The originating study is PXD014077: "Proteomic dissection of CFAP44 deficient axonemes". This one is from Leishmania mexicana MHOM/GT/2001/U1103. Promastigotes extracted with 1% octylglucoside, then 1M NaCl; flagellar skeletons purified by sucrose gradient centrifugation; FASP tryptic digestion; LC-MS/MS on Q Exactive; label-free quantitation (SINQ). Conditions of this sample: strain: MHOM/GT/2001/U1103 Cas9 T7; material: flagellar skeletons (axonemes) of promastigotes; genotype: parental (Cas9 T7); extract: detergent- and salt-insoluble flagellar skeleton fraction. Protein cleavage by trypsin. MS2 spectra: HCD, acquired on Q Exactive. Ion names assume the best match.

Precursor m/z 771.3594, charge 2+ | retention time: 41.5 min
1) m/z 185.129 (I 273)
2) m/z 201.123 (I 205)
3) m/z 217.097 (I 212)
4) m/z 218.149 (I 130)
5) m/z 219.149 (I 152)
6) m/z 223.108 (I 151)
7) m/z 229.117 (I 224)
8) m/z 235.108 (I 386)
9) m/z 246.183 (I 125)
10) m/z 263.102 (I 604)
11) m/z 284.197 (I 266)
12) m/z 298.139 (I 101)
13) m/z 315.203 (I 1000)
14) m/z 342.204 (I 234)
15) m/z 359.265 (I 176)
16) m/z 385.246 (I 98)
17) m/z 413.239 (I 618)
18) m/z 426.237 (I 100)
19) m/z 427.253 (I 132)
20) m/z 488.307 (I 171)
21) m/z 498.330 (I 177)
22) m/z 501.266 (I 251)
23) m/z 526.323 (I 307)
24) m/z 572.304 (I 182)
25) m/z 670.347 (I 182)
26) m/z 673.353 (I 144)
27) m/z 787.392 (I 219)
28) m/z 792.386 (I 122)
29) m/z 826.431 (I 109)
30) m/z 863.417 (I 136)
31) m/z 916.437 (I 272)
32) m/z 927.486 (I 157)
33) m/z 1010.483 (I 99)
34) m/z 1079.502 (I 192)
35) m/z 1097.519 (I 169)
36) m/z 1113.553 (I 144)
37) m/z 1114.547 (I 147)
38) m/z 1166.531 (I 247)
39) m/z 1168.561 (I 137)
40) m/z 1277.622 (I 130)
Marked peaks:
218.149	y2+
315.203	y3+
501.266	y5+
572.304	y6+
673.353	y7+
787.392	y8+
916.437	y9+
1079.502	y10+
1166.531	y11+
263.102	b2+
201.123	y2-NH3+
426.237	y4-H2O+
235.108	a2+
229.117	int. DL
298.139	int. EPA
Proposed sequence: FDLSYENTAGEPAK (prob. 0.99)
Molecular formula: C68H100N16O25
Error: -0.2 ppm
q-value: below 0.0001
Protein match: TAX-1 (LMXM_34_4390, E9B6W9)
Species: Leishmania mexicana
Measured neutral mass: 1540.704 Da
Residues the ladder does not order: F1-D2, G10-E11, A13-K14